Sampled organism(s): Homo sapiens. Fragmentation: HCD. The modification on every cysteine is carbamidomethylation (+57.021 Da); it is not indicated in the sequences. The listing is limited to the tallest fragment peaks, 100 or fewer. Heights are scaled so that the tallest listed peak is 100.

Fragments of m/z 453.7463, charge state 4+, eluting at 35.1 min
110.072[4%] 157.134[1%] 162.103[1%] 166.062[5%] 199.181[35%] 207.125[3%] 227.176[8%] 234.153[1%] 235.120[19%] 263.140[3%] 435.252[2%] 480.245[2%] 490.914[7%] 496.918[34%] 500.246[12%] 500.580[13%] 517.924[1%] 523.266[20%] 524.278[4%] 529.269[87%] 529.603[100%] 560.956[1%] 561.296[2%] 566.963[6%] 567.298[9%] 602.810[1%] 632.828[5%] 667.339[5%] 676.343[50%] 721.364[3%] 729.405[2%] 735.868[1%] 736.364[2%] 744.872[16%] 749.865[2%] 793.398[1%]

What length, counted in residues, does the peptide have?
15 residues.

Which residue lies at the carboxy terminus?
Phenylalanine, i.e. F.

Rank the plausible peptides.
LLPHSEYSRPNRVPF (almost certain)

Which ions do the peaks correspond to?
110.07 [immonium H]; 199.18 [a2]; 207.13 [internal-PH-CO]; 227.18 [b2]; 235.12 [internal-PH]; 263.14 [y2]; 496.92 [y12 3+]; 529.27 [y13 3+]; 529.60 [y13 3+ 13C]; 566.96 [y14 3+]; 567.30 [y14 3+ 13C]; 632.83 [y10 2+]; 667.34 [y11-H2O 2+]; 676.34 [y11 2+]; 729.41 [y6]; 735.87 [y12-H2O 2+]; 736.36 [y12-NH3 2+]; 744.87 [y12 2+]; 793.40 [y13 2+]

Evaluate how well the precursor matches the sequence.
From the calculated m/z, 453.7442, an error of +4.5 ppm follows.